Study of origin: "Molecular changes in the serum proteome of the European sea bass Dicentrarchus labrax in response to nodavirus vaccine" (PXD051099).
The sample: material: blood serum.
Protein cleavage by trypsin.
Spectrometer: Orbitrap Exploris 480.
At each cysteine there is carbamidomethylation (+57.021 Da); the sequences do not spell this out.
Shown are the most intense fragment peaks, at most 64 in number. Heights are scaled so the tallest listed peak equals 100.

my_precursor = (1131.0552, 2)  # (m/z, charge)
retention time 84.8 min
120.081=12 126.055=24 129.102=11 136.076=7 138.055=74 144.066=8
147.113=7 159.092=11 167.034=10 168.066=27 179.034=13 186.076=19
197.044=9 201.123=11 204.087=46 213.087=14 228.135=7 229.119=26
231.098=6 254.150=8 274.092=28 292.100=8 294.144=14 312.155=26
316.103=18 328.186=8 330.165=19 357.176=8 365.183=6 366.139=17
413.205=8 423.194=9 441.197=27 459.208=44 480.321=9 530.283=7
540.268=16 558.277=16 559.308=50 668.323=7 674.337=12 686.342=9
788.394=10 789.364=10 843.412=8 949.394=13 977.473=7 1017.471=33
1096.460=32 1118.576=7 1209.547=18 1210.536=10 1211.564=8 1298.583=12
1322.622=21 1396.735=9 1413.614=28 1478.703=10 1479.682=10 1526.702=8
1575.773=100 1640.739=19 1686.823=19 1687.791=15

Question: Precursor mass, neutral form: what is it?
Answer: From (m/z − 1.00728) × 2 we get 2260.096 Da.

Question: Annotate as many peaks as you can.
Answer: 147.113 [y1 +K]; 559.308 [y5]; 674.337 [y6 +D]; 789.364 [y7 +D]; 949.394 [y8 +C]; 1096.460 [y9 +F]; 1209.547 [y10 +I]; 1322.622 [y11 +L]; 1575.773 [y14 +PGV]; 788.394 [y14++]; 231.098 [b2 +ET]; 330.165 [b3 +V]; 459.208 [b4 +E]; 558.277 [b5 +V]; 686.342 [b6 +Q]; 129.102 [y1-H2O]; 1686.823 [y15-NH3]; 843.412 [y15-H2O++]; 213.087 [b2-H2O]; 312.155 [b3-H2O]; 441.197 [b4-H2O]; 540.268 [b5-H2O]; 668.323 [b6-H2O]; 530.283 [a5]; 201.123 [int(TV)]; 228.135 [int(VQ)]; 229.119 [int(VE)]; 254.150 [int(PGV)]; 328.186 [int(VEV)]; 357.176 [int(EVQ)]; 413.205 [int(PSVE)]; 480.321 [int(PGVLI)]; 120.081 [imm. F]

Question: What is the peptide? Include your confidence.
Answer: ETVEVQPGVLIFCDDPSVEK, probability 99%